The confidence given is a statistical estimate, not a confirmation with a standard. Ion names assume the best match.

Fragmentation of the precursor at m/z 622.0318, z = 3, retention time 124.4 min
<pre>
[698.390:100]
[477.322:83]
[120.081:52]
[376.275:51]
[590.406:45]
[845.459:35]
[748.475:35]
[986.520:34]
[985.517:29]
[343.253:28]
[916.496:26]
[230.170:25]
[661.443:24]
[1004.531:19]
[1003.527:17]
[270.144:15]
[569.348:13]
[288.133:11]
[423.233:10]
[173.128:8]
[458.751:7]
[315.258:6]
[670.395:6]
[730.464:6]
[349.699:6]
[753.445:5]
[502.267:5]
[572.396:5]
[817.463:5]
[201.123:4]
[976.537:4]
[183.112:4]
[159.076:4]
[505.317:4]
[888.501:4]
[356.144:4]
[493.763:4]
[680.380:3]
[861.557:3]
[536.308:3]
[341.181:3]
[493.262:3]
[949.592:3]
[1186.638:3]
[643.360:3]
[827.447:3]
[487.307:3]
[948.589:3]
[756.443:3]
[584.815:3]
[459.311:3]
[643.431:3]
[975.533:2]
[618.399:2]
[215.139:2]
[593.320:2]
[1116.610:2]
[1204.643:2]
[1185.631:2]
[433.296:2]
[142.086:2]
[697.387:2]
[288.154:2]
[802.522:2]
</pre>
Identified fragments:
y1 +K[TMT6plex] 376.275
y2 +T 477.322
y3 +L 590.406
y4 +A 661.443
y5 +S 748.475
y6 +L 861.557
y7 +S 948.589
b1 +[TMT6plex]-L 343.253
b3 +PE 569.348
b4 +E 698.390
b5 +F 845.459
b6 +A 916.496
b7 +S 1003.527
b8 +L 1116.610
y2-H2O 459.311
y3-H2O 572.396
y4-H2O 643.431
y5-H2O 730.464
b4-H2O 680.380
b5-H2O 827.447
b7-H2O 985.517
b9-H2O 1185.631
a1 315.258
a4 670.395
a5 817.463
a6 888.501
a7 975.533
internal AS 159.076
internal SL-CO 173.128
internal SL-H2O 183.112
internal SL 201.123
internal LT 215.139
internal SLS-H2O 270.144
internal SLS 288.154
internal PEE 356.144
imm F 120.081
intact tag 230.170
y7 M+1 949.592
b7-H2O M+1 986.520
b7 M+1 1004.531
b9-H2O M+1 1186.638
Interpretation: [TMT6plex]-LPEEFASLSALTK[TMT6plex], secure, 99%
Mods: a TMT 6/10/11-plex tag on the N-terminus and a TMT 6/10/11-plex tag on K13; Cleavages seen: 11 of 12; From protein: FI16115p1 (Sclp, H0RNK3); Residues: 155-167; Order not shown by the fragments: P2-E3

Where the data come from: Taxonomy: Drosophila melanogaster. Sample details: run type: fraction series; strain: w1118; material: thorax (skeletal muscle), male; mixed conditions: age 1 week and 8 weeks; fraction: 2. The enzyme used for digestion was trypsin. Run on Orbitrap Fusion, fragmented with HCD.